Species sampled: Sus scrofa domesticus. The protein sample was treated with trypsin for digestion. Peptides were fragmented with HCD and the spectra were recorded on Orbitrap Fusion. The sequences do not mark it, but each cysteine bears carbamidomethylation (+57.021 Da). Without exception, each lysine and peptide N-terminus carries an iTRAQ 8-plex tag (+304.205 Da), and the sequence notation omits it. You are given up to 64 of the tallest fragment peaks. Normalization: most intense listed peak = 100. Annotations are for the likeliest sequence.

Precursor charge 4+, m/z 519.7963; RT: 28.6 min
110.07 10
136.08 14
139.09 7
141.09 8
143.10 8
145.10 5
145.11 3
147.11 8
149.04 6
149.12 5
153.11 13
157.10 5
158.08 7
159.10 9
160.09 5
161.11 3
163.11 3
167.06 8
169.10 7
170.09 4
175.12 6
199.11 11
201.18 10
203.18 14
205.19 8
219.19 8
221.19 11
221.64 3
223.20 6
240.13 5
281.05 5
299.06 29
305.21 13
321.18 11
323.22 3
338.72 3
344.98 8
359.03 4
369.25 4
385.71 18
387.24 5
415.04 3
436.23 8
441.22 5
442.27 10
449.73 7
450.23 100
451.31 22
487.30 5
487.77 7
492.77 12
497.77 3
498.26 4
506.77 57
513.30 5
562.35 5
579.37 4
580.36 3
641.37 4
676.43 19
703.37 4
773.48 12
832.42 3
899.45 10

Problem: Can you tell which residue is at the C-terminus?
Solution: Lysine (K).

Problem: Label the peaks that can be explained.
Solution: imm. H at 110.07 | b1^2+ at 221.64 | b3^2+ at 321.18 | y3^2+ at 338.72 | b4^2+ at 385.71 | y4^2+ at 387.24 | b5-H2O^2+ at 441.22 | b1 at 442.27 | b5^2+ at 450.23 | y1 at 451.31 | b6-H2O^2+ at 497.77 | b6-NH3^2+ at 498.26 | b6^2+ at 506.77 | b2 at 513.30 | y2-NH3 at 562.35 | y2 at 579.37 | b3 at 641.37 | y3 at 676.43 | y4 at 773.48 | b5 at 899.45

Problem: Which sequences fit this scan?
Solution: HAQEELPPPPPQK
P(correct): 99%

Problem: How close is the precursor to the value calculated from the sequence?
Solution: That is an error of -3.1 ppm, since the calculated m/z is 519.7979.

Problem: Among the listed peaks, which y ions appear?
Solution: y1, y2, y3 and y4.